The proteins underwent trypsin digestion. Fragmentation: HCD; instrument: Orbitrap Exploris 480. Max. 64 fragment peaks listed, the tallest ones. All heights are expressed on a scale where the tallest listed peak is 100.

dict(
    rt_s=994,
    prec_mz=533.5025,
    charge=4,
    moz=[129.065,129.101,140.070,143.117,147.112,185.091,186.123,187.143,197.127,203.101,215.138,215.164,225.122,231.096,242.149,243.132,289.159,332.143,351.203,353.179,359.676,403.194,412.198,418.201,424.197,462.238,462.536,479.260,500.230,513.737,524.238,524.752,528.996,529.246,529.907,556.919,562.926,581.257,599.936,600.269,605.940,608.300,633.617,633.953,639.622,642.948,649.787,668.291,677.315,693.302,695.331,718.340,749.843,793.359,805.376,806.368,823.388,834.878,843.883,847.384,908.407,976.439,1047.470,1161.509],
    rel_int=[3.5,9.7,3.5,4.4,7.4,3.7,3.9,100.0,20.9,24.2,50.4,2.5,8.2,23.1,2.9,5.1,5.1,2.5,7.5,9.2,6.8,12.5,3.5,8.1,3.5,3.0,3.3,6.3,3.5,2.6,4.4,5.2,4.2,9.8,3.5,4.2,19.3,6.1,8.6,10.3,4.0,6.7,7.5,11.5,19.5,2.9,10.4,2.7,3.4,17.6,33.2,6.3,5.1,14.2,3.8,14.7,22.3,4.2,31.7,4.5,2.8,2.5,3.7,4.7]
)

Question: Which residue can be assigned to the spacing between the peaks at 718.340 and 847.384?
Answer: The observed gap, 129.044, agrees with the residue mass of glutamate (E), 129.043.

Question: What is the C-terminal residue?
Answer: Residue: arginine (R).

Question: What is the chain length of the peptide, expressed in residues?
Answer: Length: 20 residues.

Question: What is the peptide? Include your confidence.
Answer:
1. TLTETSLSHNAEEGKDEGGR (confident, 99%)

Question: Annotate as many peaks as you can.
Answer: 186.123 (internal GK), 187.143 (a2), 197.127 (b2-H2O), 203.101 (internal TE-CO), 215.138 (b2), 231.096 (internal TE), 289.159 (y3), 332.143 (internal TET), 359.676 (y7++), 418.201 (y4), 424.197 (y8++), 462.536 (y13+++), 500.230 (y14+++), 524.238 (y10++), 528.996 (parent-H2O++++), 529.246 (y15+++), 562.926 (y16+++), 581.257 (y11++), 605.940 (y17+++), 633.953 (b18+++), 639.622 (y18+++), 649.787 (y12++), 677.315 (y19+++), 693.302 (y13++), 718.340 (y7), 749.843 (y14++), 793.359 (y15++), 834.878 (y16-H2O++), 843.883 (y16++), 847.384 (y8), 908.407 (y17++), 976.439 (y9), 1047.470 (y10), 1161.509 (y11)

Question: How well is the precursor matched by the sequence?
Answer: Calc. m/z 533.5029, error -0.8 ppm.